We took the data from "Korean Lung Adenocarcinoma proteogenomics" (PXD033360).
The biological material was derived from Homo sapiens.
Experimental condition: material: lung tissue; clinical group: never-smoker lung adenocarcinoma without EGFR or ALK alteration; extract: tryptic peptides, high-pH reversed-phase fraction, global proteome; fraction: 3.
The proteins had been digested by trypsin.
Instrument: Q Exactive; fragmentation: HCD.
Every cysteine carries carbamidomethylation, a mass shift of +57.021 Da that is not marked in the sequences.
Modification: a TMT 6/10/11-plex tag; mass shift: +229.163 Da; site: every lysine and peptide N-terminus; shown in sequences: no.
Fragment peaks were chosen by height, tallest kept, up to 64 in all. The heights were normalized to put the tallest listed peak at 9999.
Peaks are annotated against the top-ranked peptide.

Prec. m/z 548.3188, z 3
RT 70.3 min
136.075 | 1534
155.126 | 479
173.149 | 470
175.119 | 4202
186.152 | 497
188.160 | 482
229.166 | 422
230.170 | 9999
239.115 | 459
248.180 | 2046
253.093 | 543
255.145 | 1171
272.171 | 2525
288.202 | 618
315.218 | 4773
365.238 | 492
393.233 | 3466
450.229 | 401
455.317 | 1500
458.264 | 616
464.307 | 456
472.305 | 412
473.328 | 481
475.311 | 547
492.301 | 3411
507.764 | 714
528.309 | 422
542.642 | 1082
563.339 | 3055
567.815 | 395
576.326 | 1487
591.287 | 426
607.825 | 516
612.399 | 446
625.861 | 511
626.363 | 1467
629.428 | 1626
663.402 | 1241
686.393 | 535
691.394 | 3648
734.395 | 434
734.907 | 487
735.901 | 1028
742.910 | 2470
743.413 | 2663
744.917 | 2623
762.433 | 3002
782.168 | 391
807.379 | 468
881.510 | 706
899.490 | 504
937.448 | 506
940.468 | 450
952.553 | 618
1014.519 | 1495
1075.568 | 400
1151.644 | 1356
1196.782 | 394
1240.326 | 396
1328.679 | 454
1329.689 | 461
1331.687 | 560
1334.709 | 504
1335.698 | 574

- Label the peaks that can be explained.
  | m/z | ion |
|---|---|
| 175.119 | y1 |
| 272.171 | y2 |
| 629.428 | y3 |
| 315.218 | y3++ |
| 881.510 | y5 |
| 952.553 | y6 |
| 1151.644 | y8 |
| 576.326 | y8++ |
| 625.861 | y9++ |
| 393.233 | b1 |
| 492.301 | b2 |
| 563.339 | b3 |
| 691.394 | b4 |
| 762.433 | b5 |
| 899.490 | b6 |
| 1014.519 | b7 |
| 507.764 | b7++ |
| 686.393 | b8++ |
| 255.145 | y2-NH3 |
| 612.399 | y3-NH3 |
| 567.815 | y8-NH3++ |
| 365.238 | a1 |
| 464.307 | a2 |
| 663.402 | a4 |
| 542.642 | precursor-NH3+++ |
| 253.093 | HD internal |
| 455.317 | KP internal |
| 136.075 | imm. Y |
| 230.170 | intact tag |

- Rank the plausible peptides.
  YVAQAHDKPR (high, 99%)

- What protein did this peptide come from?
  Heat shock protein 75 kDa, mitochondrial (TRAP1, Q12931), residues 317 to 326.

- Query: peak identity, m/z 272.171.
  m/z 272.171 corresponds to y2, i.e. the last 2 residues (PR), charge 1+.